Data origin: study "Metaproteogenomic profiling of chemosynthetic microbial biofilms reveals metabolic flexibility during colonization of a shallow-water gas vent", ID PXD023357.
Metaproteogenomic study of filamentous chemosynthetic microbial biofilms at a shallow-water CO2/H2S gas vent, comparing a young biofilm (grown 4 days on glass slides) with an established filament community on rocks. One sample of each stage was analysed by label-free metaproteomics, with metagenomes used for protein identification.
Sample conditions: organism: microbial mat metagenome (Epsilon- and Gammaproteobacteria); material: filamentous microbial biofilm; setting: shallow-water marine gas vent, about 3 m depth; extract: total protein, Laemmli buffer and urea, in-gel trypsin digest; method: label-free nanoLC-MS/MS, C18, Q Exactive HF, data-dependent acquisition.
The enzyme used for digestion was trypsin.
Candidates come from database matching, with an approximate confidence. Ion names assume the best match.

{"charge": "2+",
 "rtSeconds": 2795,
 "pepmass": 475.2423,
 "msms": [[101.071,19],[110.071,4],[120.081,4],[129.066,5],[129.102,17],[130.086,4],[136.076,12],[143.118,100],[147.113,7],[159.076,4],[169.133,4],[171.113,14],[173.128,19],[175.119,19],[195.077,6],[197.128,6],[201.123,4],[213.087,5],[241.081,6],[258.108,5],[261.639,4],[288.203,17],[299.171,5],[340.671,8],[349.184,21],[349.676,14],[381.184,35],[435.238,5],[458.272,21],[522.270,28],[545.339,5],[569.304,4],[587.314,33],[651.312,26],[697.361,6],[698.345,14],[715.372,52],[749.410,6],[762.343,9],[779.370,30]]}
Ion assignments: 101.07 Imm-Q, 143.12 a(2)+, 171.11 b(2)+, 175.12 y(1)+, 258.11 int(QE), 261.64 y(4)++, 288.20 y(2)+, 299.17 b(3)+, 381.18 y(6)-H2O++, 435.24 y(3)+, 458.27 y(4)-CH4SO+, 522.27 y(4)+, 587.31 y(5)-CH4SO+, 651.31 y(5)+, 715.37 y(6)-CH4SO+, 762.34 y(6)-NH3+, 779.37 y(6)+
Peptide matches: {"GIQESM[Oxidation]LR": "very high"}
Mods: oxidation on M6
Theoretical neutral mass: 948.4699 Da
Error: +0.2 ppm
Backbone bonds with an ion: 6 of 7
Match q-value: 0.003
Order not shown by the fragments: G1-I2